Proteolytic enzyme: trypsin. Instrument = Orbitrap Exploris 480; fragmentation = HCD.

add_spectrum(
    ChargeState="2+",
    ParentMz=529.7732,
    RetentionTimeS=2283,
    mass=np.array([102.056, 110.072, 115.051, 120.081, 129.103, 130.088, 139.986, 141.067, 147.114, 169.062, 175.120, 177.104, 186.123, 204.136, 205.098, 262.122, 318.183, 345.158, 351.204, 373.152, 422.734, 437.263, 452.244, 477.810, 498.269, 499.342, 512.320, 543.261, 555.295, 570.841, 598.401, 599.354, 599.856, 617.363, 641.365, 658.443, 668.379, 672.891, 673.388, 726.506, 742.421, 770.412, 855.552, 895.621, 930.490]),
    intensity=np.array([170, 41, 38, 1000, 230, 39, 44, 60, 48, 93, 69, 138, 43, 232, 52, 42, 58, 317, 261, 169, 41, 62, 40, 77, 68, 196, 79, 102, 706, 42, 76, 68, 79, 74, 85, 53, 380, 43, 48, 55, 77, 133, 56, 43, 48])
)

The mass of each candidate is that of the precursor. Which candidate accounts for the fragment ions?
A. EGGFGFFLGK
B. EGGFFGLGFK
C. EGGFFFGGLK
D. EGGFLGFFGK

The answer is D. The counts of b and y ions that match are 3 for A, 3 for B, 2 for C and 6 for D.

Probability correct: 0.99
Assignments:
- y1, 147.11
- y2, 204.14
- y3, 351.20
- y4, 498.27
- y5, 555.30
- y6, 668.38
- y1-18, 129.10
- y1-17, 130.09
- y2-18, 186.12
- b2-18, 169.06
- b4-18, 373.15
- b6-18, 543.26
- a1, 102.06
- GG internal, 115.05
- GF-28 internal, 177.10
- GF internal, 205.10
- GGF internal, 262.12
- GFL internal, 318.18
- imm F, 120.08
Probably co-isolated: LRLEEEFGGEVEKVPVKR (4+, m/z 529.30): y1 175.12, b4 512.32, b5 641.37, y6 726.51, b6 770.41